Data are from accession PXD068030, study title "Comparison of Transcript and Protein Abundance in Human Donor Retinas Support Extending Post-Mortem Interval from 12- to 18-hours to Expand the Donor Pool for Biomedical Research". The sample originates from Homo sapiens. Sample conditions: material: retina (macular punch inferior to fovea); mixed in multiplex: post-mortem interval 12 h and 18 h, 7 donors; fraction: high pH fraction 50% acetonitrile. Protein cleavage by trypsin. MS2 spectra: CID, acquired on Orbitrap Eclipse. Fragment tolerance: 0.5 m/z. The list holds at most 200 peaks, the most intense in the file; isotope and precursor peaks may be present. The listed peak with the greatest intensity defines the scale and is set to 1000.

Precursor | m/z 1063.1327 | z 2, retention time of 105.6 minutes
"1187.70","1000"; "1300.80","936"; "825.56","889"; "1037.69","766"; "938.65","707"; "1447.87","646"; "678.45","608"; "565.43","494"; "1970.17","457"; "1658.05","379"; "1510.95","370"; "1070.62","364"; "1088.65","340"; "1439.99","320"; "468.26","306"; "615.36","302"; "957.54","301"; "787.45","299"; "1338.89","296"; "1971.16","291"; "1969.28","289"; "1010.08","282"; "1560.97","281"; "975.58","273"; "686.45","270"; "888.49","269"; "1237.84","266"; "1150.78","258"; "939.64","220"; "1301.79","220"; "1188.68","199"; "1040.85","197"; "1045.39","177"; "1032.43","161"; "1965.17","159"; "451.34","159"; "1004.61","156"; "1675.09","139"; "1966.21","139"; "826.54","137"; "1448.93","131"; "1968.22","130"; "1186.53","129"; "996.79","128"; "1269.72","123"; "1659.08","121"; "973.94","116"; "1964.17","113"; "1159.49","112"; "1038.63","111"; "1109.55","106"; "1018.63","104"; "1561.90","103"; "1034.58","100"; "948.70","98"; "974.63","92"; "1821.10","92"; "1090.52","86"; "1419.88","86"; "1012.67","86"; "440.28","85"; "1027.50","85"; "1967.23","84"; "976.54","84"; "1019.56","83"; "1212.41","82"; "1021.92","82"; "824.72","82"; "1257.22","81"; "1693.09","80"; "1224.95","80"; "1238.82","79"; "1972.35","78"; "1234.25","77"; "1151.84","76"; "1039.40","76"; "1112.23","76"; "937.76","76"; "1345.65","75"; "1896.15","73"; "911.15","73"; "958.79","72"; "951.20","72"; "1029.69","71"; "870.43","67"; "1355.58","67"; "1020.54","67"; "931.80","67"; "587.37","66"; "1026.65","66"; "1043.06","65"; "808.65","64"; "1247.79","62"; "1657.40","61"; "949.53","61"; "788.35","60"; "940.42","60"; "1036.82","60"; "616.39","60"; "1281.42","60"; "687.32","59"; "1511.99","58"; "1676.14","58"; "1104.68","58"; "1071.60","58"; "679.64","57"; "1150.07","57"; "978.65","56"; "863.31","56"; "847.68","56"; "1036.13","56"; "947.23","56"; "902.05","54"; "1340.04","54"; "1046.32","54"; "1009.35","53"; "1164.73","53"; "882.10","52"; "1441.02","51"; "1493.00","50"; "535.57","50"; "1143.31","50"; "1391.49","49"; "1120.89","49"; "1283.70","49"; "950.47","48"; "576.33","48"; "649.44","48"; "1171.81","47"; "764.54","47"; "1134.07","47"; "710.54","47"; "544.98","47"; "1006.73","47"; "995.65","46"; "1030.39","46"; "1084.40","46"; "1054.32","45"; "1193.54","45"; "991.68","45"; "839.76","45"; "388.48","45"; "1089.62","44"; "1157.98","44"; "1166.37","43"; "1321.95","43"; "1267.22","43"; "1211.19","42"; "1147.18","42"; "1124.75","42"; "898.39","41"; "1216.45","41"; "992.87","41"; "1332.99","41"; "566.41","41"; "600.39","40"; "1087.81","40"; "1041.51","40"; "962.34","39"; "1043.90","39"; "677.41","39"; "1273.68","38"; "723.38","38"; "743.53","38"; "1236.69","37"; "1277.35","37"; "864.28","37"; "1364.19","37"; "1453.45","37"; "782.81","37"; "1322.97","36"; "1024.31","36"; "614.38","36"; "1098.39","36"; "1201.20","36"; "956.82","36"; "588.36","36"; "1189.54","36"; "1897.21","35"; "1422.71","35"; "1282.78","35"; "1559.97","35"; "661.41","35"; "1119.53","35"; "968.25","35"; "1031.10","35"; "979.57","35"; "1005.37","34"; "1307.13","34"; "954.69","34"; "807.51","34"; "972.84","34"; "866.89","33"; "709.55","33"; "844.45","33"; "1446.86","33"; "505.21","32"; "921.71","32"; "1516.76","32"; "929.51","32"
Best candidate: [TMTpro]-YFATTSIVLFLNK[TMTpro]
Match confidence: 0.99
Also possible: -
Mods: a TMTpro tag on the N-terminus and a TMTpro tag on K13; Chemical formula: C90[13C]14H163N17[15N]4O25; Calculated monoisotopic mass: 2124.2480 Da; Mass error: +1.3 ppm; Bond coverage: 12 of 12; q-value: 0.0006; Source protein: Guanine nucleotide-binding protein G(t) subunit alpha-1 (GNAT1, P11488); Protein positions: 254-266; Species: Homo sapiens; Neutral mass: 2124.251 Da; Residues the ladder does not order: none
Fragment matches:
a1: 440.28
y1: 451.34
b1: 468.26
y2: 565.43
y2 isotope: 566.41
a2: 587.37
b2: 615.36
b2 isotope: 616.39
y3: 678.45
y3 isotope: 679.64
b3: 686.45
b3 isotope: 687.32
b4: 787.45
b4 isotope: 788.35
y4-18: 807.51
y4: 825.56
y4 isotope: 826.54
b5-18: 870.43
b5: 888.49
y5: 938.65
y5 isotope: 939.64
b6-18: 957.54
b6: 975.58
b6 isotope: 976.54
y6: 1037.69
y6 isotope: 1038.63
b7-18: 1070.62
b7-18 isotope: 1071.60
b7: 1088.65
b7 isotope: 1089.62
y7: 1150.78
y7 isotope: 1151.84
b8: 1187.70
b8 isotope: 1188.68
y8: 1237.84
y8 isotope: 1238.82
b9-18: 1282.78
b9: 1300.80
b9 isotope: 1301.79
y9: 1338.89
y9 isotope: 1340.04
a10: 1419.88
y10: 1439.99
y10 isotope: 1441.02
b10: 1447.87
b10 isotope: 1448.93
y11-18: 1493.00
y11: 1510.95
y11 isotope: 1511.99
b11: 1560.97
b11 isotope: 1561.90
y12: 1658.05
y12 isotope: 1659.08
b12: 1675.09
b12 isotope: 1676.14